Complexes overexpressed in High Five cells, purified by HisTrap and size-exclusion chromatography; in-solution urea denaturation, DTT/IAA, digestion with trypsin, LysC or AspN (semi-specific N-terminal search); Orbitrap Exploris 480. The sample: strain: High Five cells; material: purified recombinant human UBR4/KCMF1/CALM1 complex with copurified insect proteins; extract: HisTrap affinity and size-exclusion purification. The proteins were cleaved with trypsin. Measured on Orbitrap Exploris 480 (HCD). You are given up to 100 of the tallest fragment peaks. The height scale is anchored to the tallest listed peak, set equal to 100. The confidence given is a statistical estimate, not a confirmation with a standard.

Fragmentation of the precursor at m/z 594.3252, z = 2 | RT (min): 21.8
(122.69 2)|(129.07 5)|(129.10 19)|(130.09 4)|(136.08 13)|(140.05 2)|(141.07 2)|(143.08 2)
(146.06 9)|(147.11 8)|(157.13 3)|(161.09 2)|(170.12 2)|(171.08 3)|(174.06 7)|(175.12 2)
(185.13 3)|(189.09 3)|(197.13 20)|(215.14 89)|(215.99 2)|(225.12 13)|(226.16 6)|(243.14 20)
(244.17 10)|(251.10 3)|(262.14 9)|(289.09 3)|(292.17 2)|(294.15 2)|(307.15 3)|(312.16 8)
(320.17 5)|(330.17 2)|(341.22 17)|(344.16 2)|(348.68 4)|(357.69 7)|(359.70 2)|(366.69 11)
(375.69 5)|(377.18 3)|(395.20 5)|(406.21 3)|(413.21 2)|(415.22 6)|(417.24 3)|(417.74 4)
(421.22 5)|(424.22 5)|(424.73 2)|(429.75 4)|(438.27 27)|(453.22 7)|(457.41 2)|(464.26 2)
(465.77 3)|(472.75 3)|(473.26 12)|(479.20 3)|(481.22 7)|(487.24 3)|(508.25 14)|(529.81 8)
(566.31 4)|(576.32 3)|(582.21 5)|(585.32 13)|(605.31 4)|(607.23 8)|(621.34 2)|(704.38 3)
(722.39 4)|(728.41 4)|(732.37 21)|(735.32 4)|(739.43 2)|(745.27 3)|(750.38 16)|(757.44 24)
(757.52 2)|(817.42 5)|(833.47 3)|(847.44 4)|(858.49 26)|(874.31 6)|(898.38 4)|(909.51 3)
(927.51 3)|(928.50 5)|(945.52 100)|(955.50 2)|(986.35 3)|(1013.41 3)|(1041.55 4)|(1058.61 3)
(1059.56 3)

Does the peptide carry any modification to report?
No modifications to list.

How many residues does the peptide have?
It has 10 residues.

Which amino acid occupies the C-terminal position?
That is lysine (K).

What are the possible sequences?
ELSTYRPPPK
Probability correct: 99%

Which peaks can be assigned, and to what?
129.10 -> y(1)-H2O, 130.09 -> y(1)-NH3, 136.08 -> Y immonium, 147.11 -> y(1), 161.09 -> internal ST-CO, 171.08 -> internal ST-H2O, 189.09 -> internal ST, 215.14 -> a(2), 225.12 -> b(2)-H2O, 226.16 -> y(2)-H2O, 243.14 -> b(2), 244.17 -> y(2), 292.17 -> internal PPP, 312.16 -> b(3)-H2O, 320.17 -> internal YR, 330.17 -> b(3), 341.22 -> y(3), 366.69 -> b(6)-H2O++, 375.69 -> b(6)++, 413.21 -> b(4)-H2O, 415.22 -> b(7)-H2O++, 421.22 -> internal TYR, 424.22 -> b(7)++, 429.75 -> y(7)++, 438.27 -> y(4), 464.26 -> y(8)-H2O++, 472.75 -> b(8)++, 473.26 -> y(8)++, 508.25 -> internal STYR, 529.81 -> y(9)++, 585.32 -> precursor-H2O++, 722.39 -> a(6), 732.37 -> b(6)-H2O, 750.38 -> b(6), 757.44 -> y(6), 847.44 -> b(7), 858.49 -> y(7), 927.51 -> y(8)-H2O, 928.50 -> y(8)-NH3, 945.52 -> y(8), 1041.55 -> b(9), 1058.61 -> y(9)

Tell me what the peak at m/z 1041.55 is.
The ion b(9) accounts for m/z 1041.55: the first 9 residues (ELSTYRPPP), charge 1+.

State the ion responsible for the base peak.
At m/z 945.52 the ion is y(8), which denotes the last 8 residues (STYRPPPK), charge 1+.